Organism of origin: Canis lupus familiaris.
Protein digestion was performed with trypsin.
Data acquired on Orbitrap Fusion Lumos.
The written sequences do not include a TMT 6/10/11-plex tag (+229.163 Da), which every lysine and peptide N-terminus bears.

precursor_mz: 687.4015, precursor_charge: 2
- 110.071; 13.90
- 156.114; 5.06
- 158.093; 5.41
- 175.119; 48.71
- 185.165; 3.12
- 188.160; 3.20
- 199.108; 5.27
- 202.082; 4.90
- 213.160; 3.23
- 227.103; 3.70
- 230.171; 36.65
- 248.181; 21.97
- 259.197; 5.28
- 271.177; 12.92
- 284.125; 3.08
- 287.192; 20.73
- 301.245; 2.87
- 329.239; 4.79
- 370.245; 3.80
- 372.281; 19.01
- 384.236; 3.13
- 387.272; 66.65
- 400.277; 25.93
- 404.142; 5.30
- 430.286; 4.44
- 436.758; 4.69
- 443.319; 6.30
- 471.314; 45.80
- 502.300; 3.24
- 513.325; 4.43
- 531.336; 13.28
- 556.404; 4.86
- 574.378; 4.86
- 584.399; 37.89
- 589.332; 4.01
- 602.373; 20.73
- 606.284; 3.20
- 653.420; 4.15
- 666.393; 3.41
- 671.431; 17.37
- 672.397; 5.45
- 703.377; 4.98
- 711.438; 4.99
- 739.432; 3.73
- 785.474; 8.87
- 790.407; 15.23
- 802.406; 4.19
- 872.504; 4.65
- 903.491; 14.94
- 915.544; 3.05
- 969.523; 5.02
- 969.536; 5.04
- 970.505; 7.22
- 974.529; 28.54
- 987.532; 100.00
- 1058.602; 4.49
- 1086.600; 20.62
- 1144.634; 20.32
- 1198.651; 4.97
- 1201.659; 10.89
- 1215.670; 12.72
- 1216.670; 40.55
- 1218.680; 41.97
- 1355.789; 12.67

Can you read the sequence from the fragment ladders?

The precursor m/z of 687.4015 at charge 2+ translates to a neutral mass of 1372.788 Da.

y series read C-terminus first; origin at water plus a proton (19.018):
y1 175.119: +156.101 = R
y3 387.272: +212.153 = tentatively L/I + V, order unknown
y4 502.300: +115.028 = D
y5 589.332: +87.032 = S
y6 703.377: +114.045 = N
y7 790.407: +87.030 = S
y8 903.491: +113.084 = L/I
y9 974.529: +71.038 = A
Interval from the last y ion to the full peptide (MH+): 399.27 = tentatively A + V, or G + L/I, after taking off the terminal +229.16, order unknown

b ladder, read from the N-terminal end, beginning with a proton (1.007):
b1 287.192: +286.185 = G with the terminal +229.16
b2 400.277: +113.085 = L/I
b3 471.314: +71.037 = A
b4 584.399: +113.085 = L/I
b5 671.431: +87.032 = S
b6 785.474: +114.043 = N
b7 872.504: +87.030 = S
b8 987.532: +115.028 = D
b9 1086.600: +99.068 = V
Spacing between the final b ion and MH+ minus water: 269.19 = tentatively L/I + R, order unknown

Between the cleavages of b 1086.600 and y 175.119, by the precursor mass: 113.08 = L/I

The match is the peptide GLALSNSDVIR. Its calculated mass is 1372.788 Da. The steps do not tell L from I, so the letters chosen there are not shown by the ladders.

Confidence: 0.99
Fragment assignments:
y1	175.119
y3	387.272
y4	502.300
y5	589.332
y6	703.377
y7	790.407
y8	903.491
y9	974.529
b1	287.192
b2	400.277
b3	471.314
b4	584.399
b5	671.431
b6	785.474
b7	872.504
b8	987.532
b9	1086.600
y1-NH3	158.093
y2-NH3	271.177
y3-NH3	370.245
b5-H2O	653.420
b8-H2O	969.523
b8-NH3	970.505
a1	259.197
a2	372.281
a3	443.319
a4	556.404
a9	1058.602
internal VI-CO	185.165
internal SN	202.082
internal VI	213.160
internal SNSD	404.142
tag ion	230.171